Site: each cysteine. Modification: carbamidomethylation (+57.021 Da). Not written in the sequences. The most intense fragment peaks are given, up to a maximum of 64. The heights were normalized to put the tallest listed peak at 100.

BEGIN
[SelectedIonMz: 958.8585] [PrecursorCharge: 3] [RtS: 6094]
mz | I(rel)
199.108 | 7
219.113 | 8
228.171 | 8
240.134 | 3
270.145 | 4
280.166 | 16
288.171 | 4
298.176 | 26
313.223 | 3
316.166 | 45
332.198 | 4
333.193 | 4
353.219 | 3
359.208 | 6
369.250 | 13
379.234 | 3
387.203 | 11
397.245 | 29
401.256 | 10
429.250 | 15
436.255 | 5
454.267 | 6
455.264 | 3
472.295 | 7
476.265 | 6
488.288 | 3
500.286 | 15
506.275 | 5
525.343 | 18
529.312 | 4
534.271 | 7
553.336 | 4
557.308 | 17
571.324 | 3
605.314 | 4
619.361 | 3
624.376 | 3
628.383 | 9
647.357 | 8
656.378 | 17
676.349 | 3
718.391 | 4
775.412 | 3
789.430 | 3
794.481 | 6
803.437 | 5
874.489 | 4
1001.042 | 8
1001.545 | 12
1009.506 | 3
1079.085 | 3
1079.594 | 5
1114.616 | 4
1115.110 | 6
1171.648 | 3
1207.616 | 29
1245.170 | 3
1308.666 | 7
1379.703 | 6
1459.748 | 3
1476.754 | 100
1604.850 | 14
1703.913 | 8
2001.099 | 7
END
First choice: FAPAFLAGVPTVVKPATPTGYLAEAMVR
Probability: 99%
Molecular formula: C135H212N32O35S
Matched intensity: 82%
Bond coverage: 19 of 27
Observed mass: 2873.554 Da
Residues the ladder does not order: F1-A2, P10-V12, P18-T19, G20-Y21, A25-R28
Peak identities: [(199.108, "internal-PT"), (219.113, "b2"), (228.171, "internal-VK"), (240.134, "internal-APA"), (270.145, "internal-PAT"), (280.166, "internal-VPT-H2O"), (288.171, "a3"), (298.176, "internal-VPT"), (316.166, "b3"), (332.198, "internal-AFL"), (359.208, "a4"), (387.203, "b4"), (397.245, "internal-VPTV"), (429.250, "internal-PAFL"), (476.265, "y4"), (500.286, "internal-PAFLA"), (506.275, "a5"), (525.343, "internal-PTVVK"), (534.271, "b5"), (557.308, "internal-PAFLAG"), (605.314, "y5"), (619.361, "a6"), (647.357, "b6"), (676.349, "y6"), (718.391, "b7"), (775.412, "b8"), (789.430, "y7"), (874.489, "b9"), (1001.042, "y19^2+"), (1001.545, "y19^2+ 13C"), (1009.506, "y9"), (1079.085, "y21^2+"), (1079.594, "y21^2+ 13C"), (1114.616, "y22^2+"), (1115.110, "y22^2+ 13C"), (1171.648, "b12"), (1207.616, "y11"), (1308.666, "y12"), (1379.703, "y13"), (1459.748, "y14-NH3"), (1476.754, "y14"), (1604.850, "y15"), (1703.913, "y16"), (2001.099, "y19")]

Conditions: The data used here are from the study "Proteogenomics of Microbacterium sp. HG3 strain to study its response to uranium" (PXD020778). Taxon: Microbacterium sp. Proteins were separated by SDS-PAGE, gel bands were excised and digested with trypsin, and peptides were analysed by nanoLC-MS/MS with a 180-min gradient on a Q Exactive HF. Conditions of this sample: strain: HG3. The enzyme used for digestion was trypsin. The spectra were recorded on Q Exactive HF.